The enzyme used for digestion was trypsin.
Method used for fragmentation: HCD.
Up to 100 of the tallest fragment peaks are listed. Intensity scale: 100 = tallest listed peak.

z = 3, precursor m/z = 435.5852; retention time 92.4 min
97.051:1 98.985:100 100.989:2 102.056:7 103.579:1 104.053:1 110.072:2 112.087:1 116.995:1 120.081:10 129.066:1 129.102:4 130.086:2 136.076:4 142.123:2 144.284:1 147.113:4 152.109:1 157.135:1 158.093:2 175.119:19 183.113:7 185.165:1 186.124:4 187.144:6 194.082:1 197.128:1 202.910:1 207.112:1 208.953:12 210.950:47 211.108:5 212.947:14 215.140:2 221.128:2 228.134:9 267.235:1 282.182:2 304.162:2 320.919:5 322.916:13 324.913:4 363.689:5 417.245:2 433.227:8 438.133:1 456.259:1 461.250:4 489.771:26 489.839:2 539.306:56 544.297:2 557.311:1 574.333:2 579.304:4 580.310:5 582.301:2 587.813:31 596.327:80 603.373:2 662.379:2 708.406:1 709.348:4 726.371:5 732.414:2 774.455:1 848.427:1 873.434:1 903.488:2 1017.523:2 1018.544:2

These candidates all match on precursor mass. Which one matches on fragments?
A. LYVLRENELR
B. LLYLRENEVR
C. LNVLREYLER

Candidate C: LNVLREYLER. b and y ions with a match: 5 for A, 2 for B and 10 for C.

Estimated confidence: 99%
Peak assignments: 175.119 is y1; 304.162 is y2; 417.245 is y3; 580.310 is y4; 709.348 is y5; 433.227 is y6^2; 489.771 is y7^2; 539.306 is y8^2; 596.327 is y9^2; 228.134 is b2; 158.093 is y1-17; 848.427 is y6-17; 587.813 is y9-17^2; 211.108 is b2-17; 708.406 is b6-17; 102.056 is immonium E; 112.087 is immonium R-17; 136.076 is immonium Y